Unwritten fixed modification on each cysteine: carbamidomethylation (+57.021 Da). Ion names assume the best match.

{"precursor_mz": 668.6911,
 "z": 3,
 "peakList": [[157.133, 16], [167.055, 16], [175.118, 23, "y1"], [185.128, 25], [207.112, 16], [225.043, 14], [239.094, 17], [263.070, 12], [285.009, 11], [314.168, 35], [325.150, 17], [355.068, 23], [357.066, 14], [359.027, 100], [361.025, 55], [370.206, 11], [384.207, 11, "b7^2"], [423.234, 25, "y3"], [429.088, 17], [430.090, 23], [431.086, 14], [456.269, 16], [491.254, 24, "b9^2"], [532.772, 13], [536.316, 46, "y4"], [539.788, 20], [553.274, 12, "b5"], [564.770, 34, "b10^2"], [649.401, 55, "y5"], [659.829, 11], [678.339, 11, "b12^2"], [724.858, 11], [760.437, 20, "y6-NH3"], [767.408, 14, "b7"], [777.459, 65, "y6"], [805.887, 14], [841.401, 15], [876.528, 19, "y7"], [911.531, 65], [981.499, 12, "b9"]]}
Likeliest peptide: KSAEHTLVDM(ox)VQLLFTR
Estimated confidence: secure, 99%
Alternative assignments: none close
Modifications: oxidation on M10; Formula: C88H146N24O27S; Calculated monoisotopic mass: 2003.0510 Da; Precursor mass error: +0.2 ppm; Intensity explained: 38%; Organism: Homo sapiens

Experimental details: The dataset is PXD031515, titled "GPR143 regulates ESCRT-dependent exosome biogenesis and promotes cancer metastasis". Sample species: Homo sapiens. Acquisition instrument: Q Exactive.